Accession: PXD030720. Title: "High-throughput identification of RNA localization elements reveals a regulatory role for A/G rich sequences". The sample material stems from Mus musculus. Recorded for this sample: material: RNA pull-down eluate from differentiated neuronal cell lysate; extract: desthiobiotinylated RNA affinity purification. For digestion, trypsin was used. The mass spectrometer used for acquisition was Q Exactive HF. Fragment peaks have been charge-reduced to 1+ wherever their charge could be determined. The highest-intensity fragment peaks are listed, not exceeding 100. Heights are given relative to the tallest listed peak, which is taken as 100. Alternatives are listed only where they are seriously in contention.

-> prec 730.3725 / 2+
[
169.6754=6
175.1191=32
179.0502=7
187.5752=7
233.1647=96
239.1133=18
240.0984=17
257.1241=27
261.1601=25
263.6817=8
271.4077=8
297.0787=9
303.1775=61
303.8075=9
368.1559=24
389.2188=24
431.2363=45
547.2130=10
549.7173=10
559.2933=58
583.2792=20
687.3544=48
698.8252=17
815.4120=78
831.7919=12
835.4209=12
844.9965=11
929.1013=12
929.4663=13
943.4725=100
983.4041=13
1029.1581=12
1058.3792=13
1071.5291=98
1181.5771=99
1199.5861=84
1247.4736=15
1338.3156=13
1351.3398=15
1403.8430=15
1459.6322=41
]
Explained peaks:
* 175.1191 = y1+
* 233.1647 = a2+
* 257.1241 = internal-QQ
* 261.1601 = b2+
* 303.1775 = y2+
* 389.2188 = b3+
* 431.2363 = y3+
* 559.2933 = y4+
* 687.3544 = y5+
* 815.4120 = y6+
* 943.4725 = y7+
* 1071.5291 = y8+
* 1199.5861 = y9+
Candidate sequences:
  FLQQQQQQQQR	confident, 99%
Mods: none | Chemical formula: C61H98N22O20 | Mass error: -1.6 ppm | Share of listed intensity explained: 62% | Backbone bonds with an ion: 9 of 10 | From protein: Cytoplasmic tRNA 2-thiolation protein 2 (Ctu2, Q3U308) | Location: 181-191 | Taxon: Mus musculus | Measured neutral mass: 1458.730 Da | Residues the ladder does not order: F1-L2